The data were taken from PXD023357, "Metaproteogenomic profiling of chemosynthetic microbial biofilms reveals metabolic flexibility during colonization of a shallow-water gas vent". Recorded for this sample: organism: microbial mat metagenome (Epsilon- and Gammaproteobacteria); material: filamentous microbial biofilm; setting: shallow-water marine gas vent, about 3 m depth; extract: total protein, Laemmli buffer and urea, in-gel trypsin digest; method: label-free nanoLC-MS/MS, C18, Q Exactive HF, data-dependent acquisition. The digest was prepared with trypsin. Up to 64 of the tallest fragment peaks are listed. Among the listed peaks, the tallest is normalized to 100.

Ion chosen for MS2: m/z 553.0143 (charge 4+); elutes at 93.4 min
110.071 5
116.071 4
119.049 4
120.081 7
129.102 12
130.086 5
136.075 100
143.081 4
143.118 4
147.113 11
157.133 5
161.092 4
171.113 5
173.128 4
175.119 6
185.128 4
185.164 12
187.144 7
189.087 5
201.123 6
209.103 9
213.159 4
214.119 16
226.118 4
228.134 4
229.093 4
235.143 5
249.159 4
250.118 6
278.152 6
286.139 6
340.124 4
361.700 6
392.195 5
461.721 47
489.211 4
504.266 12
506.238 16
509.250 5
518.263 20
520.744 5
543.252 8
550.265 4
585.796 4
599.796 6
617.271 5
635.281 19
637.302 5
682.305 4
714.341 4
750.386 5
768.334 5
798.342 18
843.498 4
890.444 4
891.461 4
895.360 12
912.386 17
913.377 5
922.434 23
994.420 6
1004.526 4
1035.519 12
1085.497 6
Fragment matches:
H immonium	110.071
y1-H2O	129.102
y1-NH3	130.086
Y immonium	136.075
internal IG-CO	143.118
y1	147.113
internal IG	171.113
b2	209.103
internal VN	214.119
internal NN	229.093
y2	278.152
internal IGD	286.139
y3	392.195
b9(2+)	461.721
y4-NH3	489.211
y4	506.238
b5	509.250
b10(2+)	518.263
b11(2+)	599.796
y5-H2O	617.271
y5	635.281
b6	637.302
b7	750.386
y6	798.342
y7-NH3	895.360
y7	912.386
b9	922.434
y8-NH3	994.420
b10	1035.519
Likeliest peptide: AHKGDQIGDIYVNYENNMK (prob. 0.99)
Modifications: none | Molecular formula: C95H145N27O32S | Precursor mass error: +0.5 ppm | Matched intensity: 69% | Cleavages seen: 14 of 18 | Order not fixed by the main ion series: A1-H2, K3-D5, G8-D9